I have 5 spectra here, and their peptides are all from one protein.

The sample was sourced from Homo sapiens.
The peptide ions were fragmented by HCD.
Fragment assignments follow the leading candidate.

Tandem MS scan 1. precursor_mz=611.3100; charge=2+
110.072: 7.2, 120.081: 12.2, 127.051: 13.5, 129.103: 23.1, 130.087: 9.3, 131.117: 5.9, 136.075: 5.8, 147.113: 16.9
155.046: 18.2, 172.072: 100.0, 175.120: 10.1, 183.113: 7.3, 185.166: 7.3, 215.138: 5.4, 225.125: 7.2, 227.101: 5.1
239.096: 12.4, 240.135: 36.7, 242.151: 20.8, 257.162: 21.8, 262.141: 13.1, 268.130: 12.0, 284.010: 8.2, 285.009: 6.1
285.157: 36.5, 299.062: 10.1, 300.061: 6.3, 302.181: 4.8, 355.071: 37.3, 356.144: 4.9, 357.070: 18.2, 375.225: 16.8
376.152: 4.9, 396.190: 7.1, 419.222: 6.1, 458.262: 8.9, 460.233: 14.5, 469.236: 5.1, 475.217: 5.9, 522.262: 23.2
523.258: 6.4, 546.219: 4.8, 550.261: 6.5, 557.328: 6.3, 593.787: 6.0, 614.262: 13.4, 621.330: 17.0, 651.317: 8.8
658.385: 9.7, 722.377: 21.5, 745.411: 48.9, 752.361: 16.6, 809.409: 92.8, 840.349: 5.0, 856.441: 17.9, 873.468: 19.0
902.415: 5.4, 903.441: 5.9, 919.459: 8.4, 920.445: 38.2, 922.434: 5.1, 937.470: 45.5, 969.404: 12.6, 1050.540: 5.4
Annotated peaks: y1-H2O 129.103, y1-NH3 130.087, y1 147.113, b2-NH3 155.046, b2 172.072, int IQ 242.151, a3 257.162, y2 262.141, b3-NH3 268.130, b3 285.157, y3 375.225, int M(ox)LD 376.152, b4-NH3 396.190, y4-CH4SO 458.262, y8-H2O^2 460.233, y8^2 469.236, y4 522.262, y5-CH4SO 557.328, y5 621.330, y6 722.377, y7-CH4SO 745.411, y7 809.409, y8-CH4SO 873.468, y8-H2O 919.459, y8-NH3 920.445, y8 937.470
Peptide matches:
- GNIQSTVM(ox)LDK (0.90)

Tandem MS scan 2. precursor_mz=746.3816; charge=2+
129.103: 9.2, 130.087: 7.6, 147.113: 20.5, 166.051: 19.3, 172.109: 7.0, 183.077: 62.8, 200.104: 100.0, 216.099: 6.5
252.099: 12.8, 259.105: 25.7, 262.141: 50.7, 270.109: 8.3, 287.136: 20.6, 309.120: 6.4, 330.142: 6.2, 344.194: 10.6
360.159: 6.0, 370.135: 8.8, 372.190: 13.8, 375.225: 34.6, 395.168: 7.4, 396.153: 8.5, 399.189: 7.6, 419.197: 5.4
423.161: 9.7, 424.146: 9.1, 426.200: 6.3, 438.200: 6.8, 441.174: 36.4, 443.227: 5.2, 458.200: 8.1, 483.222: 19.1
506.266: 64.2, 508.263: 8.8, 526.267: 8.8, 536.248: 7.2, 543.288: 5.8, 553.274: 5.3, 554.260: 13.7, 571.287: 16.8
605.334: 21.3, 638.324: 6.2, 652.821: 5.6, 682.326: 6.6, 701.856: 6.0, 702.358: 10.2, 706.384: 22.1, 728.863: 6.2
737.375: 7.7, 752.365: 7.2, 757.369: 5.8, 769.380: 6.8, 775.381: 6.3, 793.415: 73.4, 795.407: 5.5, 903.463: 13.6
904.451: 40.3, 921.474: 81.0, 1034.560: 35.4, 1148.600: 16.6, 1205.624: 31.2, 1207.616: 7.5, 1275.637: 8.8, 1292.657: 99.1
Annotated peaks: y1-H2O 129.103, y1-NH3 130.087, y1 147.113, a2 172.109, b2-NH3 183.077, b2 200.104, int QS 216.099, int SGN 259.105, y2 262.141, b3-NH3 270.109, b3 287.136, int MLD 360.159, int SGNI 372.190, y3 375.225, int STVM 419.197, b5-NH3 441.174, int NIQS 443.227, b5 458.200, y4 506.266, a6 543.288, b6-H2O 553.274, b6-NH3 554.260, b6 571.287, y5 605.334, y12-NH3^2 638.324, y13-H2O^2 701.856, y13-H2O^2 iso1 702.358, y6 706.384, p-H2O^2 737.375, y7 793.415, y8-H2O 903.463, y8-NH3 904.451, y8 921.474, y9 1034.560, y10 1148.600, y11 1205.624, y12-NH3 1275.637, y12 1292.657
Peptide matches:
- AQSGNIQSTVMLDK (0.99)

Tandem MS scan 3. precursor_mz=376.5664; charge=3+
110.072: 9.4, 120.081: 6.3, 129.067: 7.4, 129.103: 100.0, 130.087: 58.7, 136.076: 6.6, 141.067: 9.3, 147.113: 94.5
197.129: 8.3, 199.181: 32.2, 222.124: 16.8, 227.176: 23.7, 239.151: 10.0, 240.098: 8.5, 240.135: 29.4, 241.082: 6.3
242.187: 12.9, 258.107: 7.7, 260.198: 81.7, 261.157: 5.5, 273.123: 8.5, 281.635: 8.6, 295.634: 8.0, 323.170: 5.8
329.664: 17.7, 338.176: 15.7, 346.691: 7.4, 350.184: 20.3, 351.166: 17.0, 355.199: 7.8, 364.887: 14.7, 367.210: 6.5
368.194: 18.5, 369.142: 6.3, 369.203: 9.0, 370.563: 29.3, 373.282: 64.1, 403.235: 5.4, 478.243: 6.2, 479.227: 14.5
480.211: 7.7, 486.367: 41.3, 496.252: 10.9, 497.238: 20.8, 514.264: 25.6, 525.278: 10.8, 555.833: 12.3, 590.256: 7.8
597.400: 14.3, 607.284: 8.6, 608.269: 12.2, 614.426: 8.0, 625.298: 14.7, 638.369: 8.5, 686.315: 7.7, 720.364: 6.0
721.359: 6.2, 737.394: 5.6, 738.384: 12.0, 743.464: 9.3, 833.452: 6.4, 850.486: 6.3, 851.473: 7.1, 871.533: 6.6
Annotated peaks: y1-H2O 129.103, y1-NH3 130.087, y1 147.113, int LL-CO 199.181, int LL 227.176, b2-H2O 239.151, int QE-H2O 240.098, b2-NH3 240.135, y2-H2O 242.187, int QE 258.107, y2 260.198, b3-H2O 367.210, b3-NH3 368.194, b6-H2O^2 369.203, p-H2O^3 370.563, y3 373.282, y4 486.367, b4-H2O 496.252, b4-NH3 497.238, b4 514.264, y5-NH3 597.400, y5 614.426, b5-NH3 625.298, b6-H2O 737.394, b6-NH3 738.384, y6 743.464, b7-H2O 850.486, b7-NH3 851.473, y7 871.533
Peptide matches:
- QKQEQLLLK (0.99)

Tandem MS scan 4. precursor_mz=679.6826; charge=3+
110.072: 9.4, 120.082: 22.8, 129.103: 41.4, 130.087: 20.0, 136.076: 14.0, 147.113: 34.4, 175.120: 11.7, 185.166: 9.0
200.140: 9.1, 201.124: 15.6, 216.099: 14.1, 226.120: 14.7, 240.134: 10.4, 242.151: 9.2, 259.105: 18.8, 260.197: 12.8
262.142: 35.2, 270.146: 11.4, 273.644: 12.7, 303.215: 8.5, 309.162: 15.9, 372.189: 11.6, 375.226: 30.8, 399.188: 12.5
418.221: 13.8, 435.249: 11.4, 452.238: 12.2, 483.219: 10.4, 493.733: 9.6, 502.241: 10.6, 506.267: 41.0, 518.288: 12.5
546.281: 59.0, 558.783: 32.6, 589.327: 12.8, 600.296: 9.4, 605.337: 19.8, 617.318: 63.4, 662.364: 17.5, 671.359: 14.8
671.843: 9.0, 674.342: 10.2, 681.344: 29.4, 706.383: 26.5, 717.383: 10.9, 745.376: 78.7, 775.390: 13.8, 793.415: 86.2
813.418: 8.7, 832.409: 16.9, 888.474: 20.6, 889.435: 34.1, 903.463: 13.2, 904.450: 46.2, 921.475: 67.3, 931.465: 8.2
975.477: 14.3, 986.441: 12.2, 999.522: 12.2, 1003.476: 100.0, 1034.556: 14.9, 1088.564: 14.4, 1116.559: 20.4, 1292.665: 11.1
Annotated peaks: Imm-F 120.082, y1-H2O 129.103, y1-NH3 130.087, y1 147.113, int TV 201.124, int QS 216.099, int IQ 242.151, int SGN 259.105, y2 262.142, b4^2 273.644, b5^2 309.162, int SGNI 372.189, y3 375.226, b3 418.221, y8-H2O^2 452.238, b9-NH3^2 493.733, b9^2 502.241, y4 506.267, a4 518.288, b4 546.281, b10^2 558.783, a5 589.327, b5-NH3 600.296, y5 605.337, b5 617.318, y6 706.383, a6 717.383, b6 745.376, y7 793.415, b7 832.409, b8 889.435, y8-H2O 903.463, y8-NH3 904.450, y8 921.475, a9 975.477, b9-NH3 986.441, b9 1003.476, y9 1034.556, a10 1088.564, b10 1116.559, y12 1292.665
Peptide matches:
- RFNQAQSGNIQSTVMLDK (0.99)

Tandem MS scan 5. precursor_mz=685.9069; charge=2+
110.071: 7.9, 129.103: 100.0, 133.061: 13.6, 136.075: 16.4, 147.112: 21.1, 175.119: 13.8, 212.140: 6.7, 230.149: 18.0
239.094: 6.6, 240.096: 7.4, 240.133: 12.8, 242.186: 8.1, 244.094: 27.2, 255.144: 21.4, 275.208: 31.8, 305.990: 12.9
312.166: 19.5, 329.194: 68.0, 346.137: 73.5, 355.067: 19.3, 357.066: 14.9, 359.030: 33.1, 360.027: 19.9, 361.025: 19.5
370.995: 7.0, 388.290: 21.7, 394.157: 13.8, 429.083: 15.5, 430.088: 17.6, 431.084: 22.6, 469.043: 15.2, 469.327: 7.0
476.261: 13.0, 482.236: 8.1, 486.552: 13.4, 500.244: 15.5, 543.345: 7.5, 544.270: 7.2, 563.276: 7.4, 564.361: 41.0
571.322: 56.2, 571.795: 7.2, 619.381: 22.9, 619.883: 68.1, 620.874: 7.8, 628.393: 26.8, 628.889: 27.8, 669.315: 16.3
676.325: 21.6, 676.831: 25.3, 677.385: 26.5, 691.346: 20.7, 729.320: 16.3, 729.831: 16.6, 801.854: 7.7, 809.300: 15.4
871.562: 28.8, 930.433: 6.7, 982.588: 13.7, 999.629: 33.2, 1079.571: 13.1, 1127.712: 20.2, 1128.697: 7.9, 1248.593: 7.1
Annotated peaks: y1-H2O 129.103, y1 147.112, b2 244.094, y2 275.208, y3 388.290, b4-H2O 482.236, b4 500.244, y9^2 564.361, y10-H2O^2 619.381, y10-NH3^2 619.883, y10^2 628.393, p-NH3^2 677.385, y7 871.562, y8-NH3 982.588, y8 999.629, b9-NH3 1079.571, y9 1127.712
Peptide matches:
- DQKQEQLLLKK (0.99)

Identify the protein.
Signal transducer and activator of transcription 1-alpha/beta (STAT1, P42224).

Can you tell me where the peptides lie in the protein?
RFNQAQSGNIQSTVMLDK (121-138), AQSGNIQSTVMLDK (125-138), GNIQSTVMLDK (128-138), DQKQEQLLLKK (191-201), QKQEQLLLK (192-200).

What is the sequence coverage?
Sequence coverage is 4% (29 of 750 residues).